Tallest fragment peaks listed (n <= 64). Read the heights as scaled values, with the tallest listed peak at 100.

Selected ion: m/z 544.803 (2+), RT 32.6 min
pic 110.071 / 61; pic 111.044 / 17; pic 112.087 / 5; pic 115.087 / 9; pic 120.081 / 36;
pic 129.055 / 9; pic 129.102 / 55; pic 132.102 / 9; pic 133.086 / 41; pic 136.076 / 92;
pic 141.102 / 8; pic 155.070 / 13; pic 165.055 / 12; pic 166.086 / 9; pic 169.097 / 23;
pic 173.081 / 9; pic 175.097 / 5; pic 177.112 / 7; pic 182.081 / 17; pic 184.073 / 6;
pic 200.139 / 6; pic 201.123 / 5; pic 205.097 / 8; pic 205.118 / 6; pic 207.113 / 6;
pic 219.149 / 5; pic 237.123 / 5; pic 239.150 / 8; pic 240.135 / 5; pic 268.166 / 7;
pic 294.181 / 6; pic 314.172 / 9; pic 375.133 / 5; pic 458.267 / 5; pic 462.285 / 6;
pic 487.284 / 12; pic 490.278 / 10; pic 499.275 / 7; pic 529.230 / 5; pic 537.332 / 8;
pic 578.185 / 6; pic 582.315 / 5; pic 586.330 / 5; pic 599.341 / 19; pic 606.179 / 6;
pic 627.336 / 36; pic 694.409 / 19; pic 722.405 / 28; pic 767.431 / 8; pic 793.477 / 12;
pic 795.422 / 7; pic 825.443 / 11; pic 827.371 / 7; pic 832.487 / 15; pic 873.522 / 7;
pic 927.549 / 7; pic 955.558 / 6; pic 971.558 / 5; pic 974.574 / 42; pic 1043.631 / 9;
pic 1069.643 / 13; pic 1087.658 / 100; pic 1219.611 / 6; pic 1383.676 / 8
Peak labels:
y1 +F	166.086
y2 +K	294.181
b4	490.278
b5 +H	627.336
b5++	314.172
b7 +PA	795.422
a4	462.285
a5	599.341
a7	767.431
imm(H)	110.071
imm(R-NH3)	112.087
imm(F)	120.081
imm(Y)	136.076
Rank 1: RYGIHPAKF (prob. 98%)
Modified residues: none
Elemental formula: C52H77N15O11
Calculated monoisotopic mass: 1087.5927 Da
Intensity explained: 31%
Taxon: Homo sapiens

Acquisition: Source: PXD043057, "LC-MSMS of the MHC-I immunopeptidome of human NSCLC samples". The sample was obtained from Homo sapiens. Recorded for this sample: material: lung tumor tissue; clinical group: non-small cell lung carcinoma; extract: MHC class I immunoprecipitation (W6/32), eluted peptides. Sample preparation did not include digestion with a protease. Instrument used: orbitrap.